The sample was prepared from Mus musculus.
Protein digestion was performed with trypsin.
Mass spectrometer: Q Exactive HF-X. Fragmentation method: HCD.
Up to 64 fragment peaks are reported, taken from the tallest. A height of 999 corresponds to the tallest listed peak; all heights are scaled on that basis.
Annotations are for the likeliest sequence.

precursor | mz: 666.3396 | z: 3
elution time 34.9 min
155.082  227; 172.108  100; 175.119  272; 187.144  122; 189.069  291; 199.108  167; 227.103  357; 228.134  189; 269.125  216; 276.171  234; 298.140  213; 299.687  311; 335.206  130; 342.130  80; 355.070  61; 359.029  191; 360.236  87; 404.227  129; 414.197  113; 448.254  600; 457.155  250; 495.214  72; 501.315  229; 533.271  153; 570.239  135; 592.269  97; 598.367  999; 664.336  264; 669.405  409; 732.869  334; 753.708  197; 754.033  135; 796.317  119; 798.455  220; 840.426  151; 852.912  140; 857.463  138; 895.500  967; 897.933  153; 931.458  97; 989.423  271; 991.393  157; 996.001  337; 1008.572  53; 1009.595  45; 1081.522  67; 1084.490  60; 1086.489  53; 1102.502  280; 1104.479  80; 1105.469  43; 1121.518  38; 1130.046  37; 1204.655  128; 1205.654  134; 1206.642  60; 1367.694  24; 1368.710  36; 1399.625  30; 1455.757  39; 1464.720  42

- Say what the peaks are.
  175.12,y1 +R
501.32,y4 +PKT
598.37,y5 +P
299.69,y5++
669.41,y6 +A
335.21,y6++
798.46,y7 +E
895.50,y8 +P
448.25,y8++
1008.57,y9 +L
1367.69,y12 +EDD
1464.72,y13 +P
732.87,y13++
276.17,b2 +FK
404.23,b3 +Q
533.27,b4 +E
989.42,b8
495.21,b8++
1102.50,b9 +L
1399.63,b12 +PEA
1084.49,b9-H2O
852.91,b15-NH3++
199.11,int(EP-CO)
227.10,int(EP)
298.14,int(PEA)
342.13,int(PED)
457.16,int(PEDD)
570.24,int(PEDDL)

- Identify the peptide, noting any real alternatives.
  FKQEPEDDLPEAPPKTR
Estimated confidence: 0.99

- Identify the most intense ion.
  m/z 598.367: y5, the last 5 residues (PPKTR), charge 1+.